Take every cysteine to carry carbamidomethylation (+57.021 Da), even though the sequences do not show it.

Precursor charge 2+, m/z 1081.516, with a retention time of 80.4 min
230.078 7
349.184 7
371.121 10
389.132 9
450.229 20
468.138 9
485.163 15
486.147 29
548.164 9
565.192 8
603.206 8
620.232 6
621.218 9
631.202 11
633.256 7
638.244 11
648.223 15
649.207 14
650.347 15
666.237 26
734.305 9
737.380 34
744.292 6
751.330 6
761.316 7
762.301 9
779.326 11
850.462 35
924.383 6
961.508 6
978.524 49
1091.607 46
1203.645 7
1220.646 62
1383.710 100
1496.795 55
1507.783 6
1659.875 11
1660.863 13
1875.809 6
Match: TN[Deamidated]GDNYLYEIQLSSITSSR (confidence 0.99)
PTMs: deamidation on N2; Formula: C92H144N24O36; Calculated monoisotopic mass: 2161.0175 Da; Bonds covered: 12 of 18; Protein match: Cation-independent mannose-6-phosphate receptor (IGF2R, P11717); Position in protein: 2166-2184
Interpreted peaks: int DN 230.08; y3 349.18; b4-H2O 371.12; b4 389.13; y4 450.23; b5-H2O 485.16; b5-NH3 486.15; a6 638.24; b6-H2O 648.22; b6-NH3 649.21; y6 650.35; b6 666.24; y7 737.38; a7 751.33; b7-H2O 761.32; b7-NH3 762.30; b7 779.33; y8 850.46; b8-H2O 924.38; y9 978.52; y10 1091.61; y11 1220.65; y12 1383.71; y13 1496.80; y14 1659.88

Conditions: The biological source of the sample is Homo sapiens. Protease for the digest: trypsin. Ions fragmented via HCD.